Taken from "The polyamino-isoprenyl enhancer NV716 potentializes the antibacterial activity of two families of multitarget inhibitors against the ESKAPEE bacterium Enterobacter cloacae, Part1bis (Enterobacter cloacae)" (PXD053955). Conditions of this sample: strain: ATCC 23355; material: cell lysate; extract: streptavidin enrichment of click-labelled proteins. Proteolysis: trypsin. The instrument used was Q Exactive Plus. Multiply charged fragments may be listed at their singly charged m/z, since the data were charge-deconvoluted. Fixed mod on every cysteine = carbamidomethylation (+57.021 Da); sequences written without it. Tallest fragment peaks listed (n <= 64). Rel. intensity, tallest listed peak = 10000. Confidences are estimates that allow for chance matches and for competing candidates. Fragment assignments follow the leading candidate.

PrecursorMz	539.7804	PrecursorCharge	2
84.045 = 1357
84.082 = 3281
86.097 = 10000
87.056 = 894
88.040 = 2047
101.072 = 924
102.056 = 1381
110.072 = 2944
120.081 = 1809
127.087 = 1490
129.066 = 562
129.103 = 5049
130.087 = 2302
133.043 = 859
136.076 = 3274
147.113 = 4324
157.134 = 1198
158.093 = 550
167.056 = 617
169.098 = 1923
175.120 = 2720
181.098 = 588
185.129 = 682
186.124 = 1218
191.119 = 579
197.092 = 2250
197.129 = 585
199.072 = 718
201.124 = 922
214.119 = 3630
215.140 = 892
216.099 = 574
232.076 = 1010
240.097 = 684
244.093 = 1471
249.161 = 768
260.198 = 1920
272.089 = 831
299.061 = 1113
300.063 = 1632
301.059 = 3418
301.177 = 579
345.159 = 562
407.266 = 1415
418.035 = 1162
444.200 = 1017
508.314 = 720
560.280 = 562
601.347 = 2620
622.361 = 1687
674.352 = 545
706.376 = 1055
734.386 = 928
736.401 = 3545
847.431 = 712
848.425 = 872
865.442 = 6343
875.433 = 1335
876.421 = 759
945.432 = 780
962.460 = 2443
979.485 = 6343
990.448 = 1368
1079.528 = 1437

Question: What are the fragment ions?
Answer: imm E-H2O = 84.045 | imm K-NH3 = 84.082 | imm L/I = 86.097 | imm N = 87.056 | imm E = 102.056 | imm F = 120.081 | y1-H2O = 129.103 | y1-NH3 = 130.087 | y1 = 147.113 | a2 = 186.124 | b2-NH3 = 197.092 | b2 = 214.119 | internal-NT = 216.099 | internal-NE = 244.093 | y2 = 260.198 | y3 = 407.266 | y4 = 508.314 | y5 = 622.361 | y6 = 736.401 | y7-H2O = 847.431 | y7 = 865.442 | y8-NH3 = 962.460 | y8 = 979.485

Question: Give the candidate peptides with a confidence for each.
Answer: VNENNTFLK (confidence 0.99)

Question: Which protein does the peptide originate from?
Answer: Valine--tRNA ligase (valS, A0AB37VKY5), residues 837 to 845.

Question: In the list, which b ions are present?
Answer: b2.

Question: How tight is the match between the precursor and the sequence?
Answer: The calculated value is m/z 539.7800, and the resulting error is +0.7 ppm.